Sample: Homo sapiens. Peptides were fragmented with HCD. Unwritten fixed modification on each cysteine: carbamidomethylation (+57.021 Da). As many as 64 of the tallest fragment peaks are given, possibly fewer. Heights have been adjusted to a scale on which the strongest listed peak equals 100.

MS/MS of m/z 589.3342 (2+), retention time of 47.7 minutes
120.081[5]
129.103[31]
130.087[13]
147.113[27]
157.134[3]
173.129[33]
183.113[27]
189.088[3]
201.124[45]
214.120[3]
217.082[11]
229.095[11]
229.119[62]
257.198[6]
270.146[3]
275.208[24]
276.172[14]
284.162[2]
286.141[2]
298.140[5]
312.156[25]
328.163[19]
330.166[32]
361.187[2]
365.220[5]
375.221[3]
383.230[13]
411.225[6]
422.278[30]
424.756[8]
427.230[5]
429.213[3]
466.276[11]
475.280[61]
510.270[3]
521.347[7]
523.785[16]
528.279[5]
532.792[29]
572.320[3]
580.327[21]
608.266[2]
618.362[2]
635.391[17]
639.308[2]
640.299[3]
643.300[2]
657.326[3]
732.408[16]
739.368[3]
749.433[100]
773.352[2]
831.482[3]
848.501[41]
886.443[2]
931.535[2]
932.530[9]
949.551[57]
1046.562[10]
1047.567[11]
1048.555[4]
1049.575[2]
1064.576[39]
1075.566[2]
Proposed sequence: LDTVNNVFKK
ID confidence: confident, 99%
Precursor mass error: +3.0 ppm
Explained intensity: 88%
Bond coverage: 9 of 9
Residues the ladder does not order: none
Peak annotations:
749.433 y6
229.119 b2
475.280 y8++
949.551 y8
201.124 a2
848.501 y7
1064.576 y9
330.166 b3
129.103 y1-H2O
422.278 y3
532.792 y9++
147.113 y1
312.156 b3-H2O
275.208 y2
580.327 precursor-H2O++
328.163 int(VNN)
635.391 y5
732.408 y6-NH3
523.785 y9-H2O++
276.172 int(FK)
130.087 y1-NH3
1047.567 y9-H2O M+1
229.095 int(NN)
466.276 y8-H2O++
217.082 int(DT)
1046.562 y9-H2O
932.530 y8-NH3
424.756 y7++
521.347 y4
411.225 b4-H2O
257.198 y2-H2O
427.230 int(VNNV)
120.081 F immonium
375.221 y6++
640.299 b6-NH3
189.088 int(DT-CO)
214.120 int(VN)
657.326 b6
739.368 b7-NH3
831.482 y7-NH3
429.213 int(TVNN)
639.308 b6-H2O
361.187 int(NVF)
931.535 y8-H2O
618.362 y5-NH3